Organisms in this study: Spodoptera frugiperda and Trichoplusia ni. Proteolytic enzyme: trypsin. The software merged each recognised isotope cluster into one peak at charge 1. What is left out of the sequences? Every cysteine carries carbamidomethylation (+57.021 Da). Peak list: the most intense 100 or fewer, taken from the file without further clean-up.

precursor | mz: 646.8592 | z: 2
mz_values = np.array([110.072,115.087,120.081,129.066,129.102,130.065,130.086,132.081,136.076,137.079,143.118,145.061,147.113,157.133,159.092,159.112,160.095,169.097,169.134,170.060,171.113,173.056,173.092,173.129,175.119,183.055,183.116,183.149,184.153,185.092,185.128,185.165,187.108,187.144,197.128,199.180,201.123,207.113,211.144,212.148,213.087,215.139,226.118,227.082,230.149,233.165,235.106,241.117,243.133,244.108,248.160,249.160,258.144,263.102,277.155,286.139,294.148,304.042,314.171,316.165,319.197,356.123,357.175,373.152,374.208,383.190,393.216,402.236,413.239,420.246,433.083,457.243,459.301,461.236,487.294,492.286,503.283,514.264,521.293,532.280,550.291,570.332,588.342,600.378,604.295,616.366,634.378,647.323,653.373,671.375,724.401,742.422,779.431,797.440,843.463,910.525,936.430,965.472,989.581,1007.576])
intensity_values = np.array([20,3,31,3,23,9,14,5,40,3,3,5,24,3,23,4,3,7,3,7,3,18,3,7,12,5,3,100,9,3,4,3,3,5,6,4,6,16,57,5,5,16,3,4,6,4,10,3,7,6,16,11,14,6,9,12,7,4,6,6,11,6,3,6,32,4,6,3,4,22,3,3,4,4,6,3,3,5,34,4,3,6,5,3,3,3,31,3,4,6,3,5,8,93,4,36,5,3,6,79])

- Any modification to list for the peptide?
  No reportable modification.

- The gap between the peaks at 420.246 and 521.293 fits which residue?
  The gap equals 101.047 and corresponds to threonine (T), which has a residue mass of 101.048.

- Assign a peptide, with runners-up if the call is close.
  DGLPLYLTTATK - 0.99

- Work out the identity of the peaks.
  147.113 (y1+), 248.160 (y2+), 319.197 (y3+), 420.246 (y4+), 521.293 (y5+), 634.378 (y6+), 797.440 (y7+), 910.525 (y8+), 1007.576 (y9+), 173.056 (b2+), 286.139 (b3+), 383.190 (b4+), 129.102 (y1-H2O+), 130.086 (y1-NH3+), 230.149 (y2-H2O+), 402.236 (y4-H2O+), 503.283 (y5-H2O+), 616.366 (y6-H2O+), 779.431 (y7-H2O+), 145.061 (a2+), 258.144 (a3+), 143.118 (GL-CO internal), 171.113 (GL internal), 173.092 (TA internal), 183.149 (LP-CO internal), 187.144 (LT-CO internal), 197.128 (LT-H2O internal), 211.144 (LP internal), 215.139 (LT internal), 249.160 (LY-CO internal), 277.155 (LY internal), 374.208 (PLY internal), 487.294 (LPLY internal), 588.342 (PLYLT internal), 136.076 (immonium Y), 137.079 (immonium Y isotope), 184.153 (LP-CO internal isotope), 212.148 (LP internal isotope)